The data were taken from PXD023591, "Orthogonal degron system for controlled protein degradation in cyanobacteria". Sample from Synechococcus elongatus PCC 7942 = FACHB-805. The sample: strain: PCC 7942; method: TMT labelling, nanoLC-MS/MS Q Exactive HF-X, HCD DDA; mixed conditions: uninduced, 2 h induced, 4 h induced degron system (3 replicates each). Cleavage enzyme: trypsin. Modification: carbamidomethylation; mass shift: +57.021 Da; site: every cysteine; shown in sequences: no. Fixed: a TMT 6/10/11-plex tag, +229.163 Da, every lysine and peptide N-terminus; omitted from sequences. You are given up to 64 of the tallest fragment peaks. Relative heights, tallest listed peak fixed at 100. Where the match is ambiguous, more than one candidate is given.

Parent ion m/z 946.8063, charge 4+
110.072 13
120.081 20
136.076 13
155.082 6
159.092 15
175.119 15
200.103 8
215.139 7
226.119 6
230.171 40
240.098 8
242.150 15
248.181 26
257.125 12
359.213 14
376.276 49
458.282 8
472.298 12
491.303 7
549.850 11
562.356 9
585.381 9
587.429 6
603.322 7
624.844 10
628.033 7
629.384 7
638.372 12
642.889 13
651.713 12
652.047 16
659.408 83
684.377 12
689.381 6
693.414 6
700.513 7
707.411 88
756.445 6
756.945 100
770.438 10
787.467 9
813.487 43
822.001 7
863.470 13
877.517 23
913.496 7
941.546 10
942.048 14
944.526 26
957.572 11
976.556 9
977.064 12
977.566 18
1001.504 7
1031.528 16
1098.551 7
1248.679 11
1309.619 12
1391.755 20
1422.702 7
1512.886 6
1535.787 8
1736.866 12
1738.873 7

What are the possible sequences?
KIPAETWEVLQQALILTPSSYGLQPWK [probable]

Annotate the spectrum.
376.276 (y1), 562.356 (y2), 659.408 (y3), 787.467 (y4), 957.572 (y6), 1391.755 (y10), 587.429 (b1), 700.513 (b2), 549.850 (b6^2), 642.889 (b7^2), 707.411 (b8^2), 1512.886 (b9), 756.945 (b9^2), 813.487 (b10^2), 877.517 (b11^2), 941.546 (b12^2), 977.064 (b13^2), 770.438 (y4-NH3), 200.103 (int QA), 215.139 (int LT), 226.119 (int QP), 242.150 (int LQ), 257.125 (int QQ), 136.076 (immonium Y), 159.092 (immonium W), 230.171 (cleaved tag), 942.048 (b12^2 M+1), 977.566 (b13^2 M+1)

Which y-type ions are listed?
y1, y2, y3, y4, y6 and y10.